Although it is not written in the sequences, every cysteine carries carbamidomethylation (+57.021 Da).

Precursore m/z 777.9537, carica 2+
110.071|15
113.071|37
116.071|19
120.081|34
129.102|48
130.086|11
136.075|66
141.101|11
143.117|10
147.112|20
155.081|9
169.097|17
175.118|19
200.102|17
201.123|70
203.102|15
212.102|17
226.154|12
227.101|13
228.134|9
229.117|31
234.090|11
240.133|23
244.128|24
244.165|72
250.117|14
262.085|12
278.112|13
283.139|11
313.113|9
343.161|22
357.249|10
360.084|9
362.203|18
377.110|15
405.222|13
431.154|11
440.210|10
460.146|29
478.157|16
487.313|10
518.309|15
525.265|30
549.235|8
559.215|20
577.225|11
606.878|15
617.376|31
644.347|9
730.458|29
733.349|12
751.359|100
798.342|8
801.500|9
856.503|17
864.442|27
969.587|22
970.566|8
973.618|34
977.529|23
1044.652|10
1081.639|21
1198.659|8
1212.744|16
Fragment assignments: 110.071 is imm(H); 129.102 is y1-H2O; 130.086 is y1-NH3; 147.112 is y1; 201.123 is a2; 226.154 is y2-H2O; 229.117 is b2; 240.133 is internal PAA; 244.165 is y2; 283.139 is internal NPA; 343.161 is b3; 357.249 is y3; 405.222 is internal PAHV; 440.210 is b4; 487.313 is y9^2; 518.309 is internal PAHVL; 606.878 is y12^2; 617.376 is internal PAHVLV; 733.349 is b8-NH3; 973.618 is y9; 1044.652 is y10; 1198.659 is b12; 1212.744 is y12
Rank 1: DINPAAPAHVLVIPK (prob. 0.99)
Modified residues: none; Calculated mass: 1553.8930 Da; Mass error: -0.1 ppm; Precursor neutral mass: 1553.893 Da

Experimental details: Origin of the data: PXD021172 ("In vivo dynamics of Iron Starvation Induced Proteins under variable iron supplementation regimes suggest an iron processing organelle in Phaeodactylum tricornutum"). This sample is of Phaeodactylum tricornutum origin. Sample conditions: material: cells. Digestion of the proteins employed trypsin. The mass spectrometer was Q Exactive Plus.